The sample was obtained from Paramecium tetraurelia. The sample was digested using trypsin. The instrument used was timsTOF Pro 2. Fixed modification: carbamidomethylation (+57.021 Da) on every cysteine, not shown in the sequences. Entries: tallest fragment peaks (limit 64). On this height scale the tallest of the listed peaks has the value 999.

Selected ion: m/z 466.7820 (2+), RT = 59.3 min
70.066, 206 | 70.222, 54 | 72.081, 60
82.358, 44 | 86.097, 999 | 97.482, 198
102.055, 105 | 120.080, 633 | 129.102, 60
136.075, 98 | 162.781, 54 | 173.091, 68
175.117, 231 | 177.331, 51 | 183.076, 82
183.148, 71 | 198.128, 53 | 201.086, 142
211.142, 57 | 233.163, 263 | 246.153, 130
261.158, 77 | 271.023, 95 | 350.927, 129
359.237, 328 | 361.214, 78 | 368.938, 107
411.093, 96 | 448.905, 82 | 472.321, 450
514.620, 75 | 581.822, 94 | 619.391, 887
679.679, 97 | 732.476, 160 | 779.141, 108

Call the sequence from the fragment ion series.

For the precursor at m/z 466.7820 in charge state 2+, the neutral mass is 931.549 Da.

The y series goes from the C-terminus, and its starting value is water plus a proton (19.018):
y1 175.117: +156.099 = R
y2 246.153: +71.036 = A
y3 359.237: +113.084 = L/I
y4 472.321: +113.084 = L/I
y5 619.391: +147.070 = F
y6 732.476: +113.085 = L/I
Difference between MH+ and the last y ion: 200.08 = a gap, perhaps A + E

That gives <200.08>LFLLAR; these steps do not settle the rest. Read L as L or I.

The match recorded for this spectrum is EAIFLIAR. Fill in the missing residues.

200.08: EA, 200.080 by calculation
Its calculated mass is 931.549 Da, and the precursor gives 931.549.

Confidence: secure, 99%
Ion assignments: 86.097 = imm L/I, 619.391 = y5, 120.080 = imm F, 472.321 = y4, 359.237 = y3, 233.163 = IF-28 internal, 175.117 = y1, 732.476 = y6, 201.086 = b2, 246.153 = y2, 102.055 = a1, 183.076 = b2-18, 261.158 = IF internal, 173.091 = a2